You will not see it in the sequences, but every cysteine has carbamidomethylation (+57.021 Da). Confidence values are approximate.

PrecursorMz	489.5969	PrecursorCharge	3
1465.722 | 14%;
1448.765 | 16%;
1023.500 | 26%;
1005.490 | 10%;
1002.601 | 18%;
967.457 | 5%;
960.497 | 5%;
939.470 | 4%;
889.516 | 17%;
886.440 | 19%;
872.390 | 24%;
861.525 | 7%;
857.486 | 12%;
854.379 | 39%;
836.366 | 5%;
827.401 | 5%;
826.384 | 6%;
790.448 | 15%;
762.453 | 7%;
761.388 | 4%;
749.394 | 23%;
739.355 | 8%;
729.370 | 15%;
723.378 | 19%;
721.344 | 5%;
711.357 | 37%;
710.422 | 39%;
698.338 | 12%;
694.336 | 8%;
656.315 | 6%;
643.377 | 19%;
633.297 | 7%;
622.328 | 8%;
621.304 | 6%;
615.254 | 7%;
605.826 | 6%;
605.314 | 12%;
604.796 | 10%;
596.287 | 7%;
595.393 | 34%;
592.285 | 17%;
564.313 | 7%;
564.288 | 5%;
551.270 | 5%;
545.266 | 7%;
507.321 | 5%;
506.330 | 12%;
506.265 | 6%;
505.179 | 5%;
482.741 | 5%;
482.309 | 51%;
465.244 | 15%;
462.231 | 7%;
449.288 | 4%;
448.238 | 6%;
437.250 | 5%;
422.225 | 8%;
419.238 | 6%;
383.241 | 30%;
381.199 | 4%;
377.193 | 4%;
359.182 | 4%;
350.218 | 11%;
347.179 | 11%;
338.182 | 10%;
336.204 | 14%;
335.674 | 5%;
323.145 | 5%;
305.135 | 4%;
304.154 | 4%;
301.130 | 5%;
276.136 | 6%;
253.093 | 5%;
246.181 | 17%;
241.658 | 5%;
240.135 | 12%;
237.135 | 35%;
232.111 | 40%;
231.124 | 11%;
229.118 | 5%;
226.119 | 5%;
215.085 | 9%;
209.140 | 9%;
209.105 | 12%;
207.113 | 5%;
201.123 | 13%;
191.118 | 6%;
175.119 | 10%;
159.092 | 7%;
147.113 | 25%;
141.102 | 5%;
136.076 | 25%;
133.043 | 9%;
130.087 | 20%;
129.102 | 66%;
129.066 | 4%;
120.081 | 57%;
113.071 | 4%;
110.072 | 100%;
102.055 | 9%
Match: EKHAGSFDIVHVK 99%
Modified residues: none; Error: +0.8 ppm; Cleavages seen: 7 of 12; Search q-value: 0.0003; Protein match: 40S ribosomal protein S4 (NEMVEDRAFT_v1g173646, A7SRV8); Precursor neutral mass: 1465.769 Da
Peak identities: y1 = 147.113 | y2 = 246.181 | y3 = 383.241 | y4 = 482.309 | y4²⁺ = 241.658 | y5 = 595.393 | y6 = 710.422 | y7 = 857.486 | b8 = 872.390 | y1-H2O = 129.102 | y1-NH3 = 130.087 | b2-H2O = 240.135 | b3-H2O = 377.193 | b6-H2O = 592.285 | b7-H2O = 739.355 | b8-H2O = 854.379 | b9-H2O = 967.457 | a1 = 102.055 | int VHV = 336.204 | int IVH = 350.218 | int IVHV = 449.288 | int DIVH = 465.244 | Imm-H = 110.072 | Imm-F = 120.081

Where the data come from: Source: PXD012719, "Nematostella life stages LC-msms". Source species: Nematostella vectensis. enzyme=trypsin. Instrument: Q Exactive. Fragment m/z values are singly charged equivalents where a charge could be assigned, and as recorded otherwise.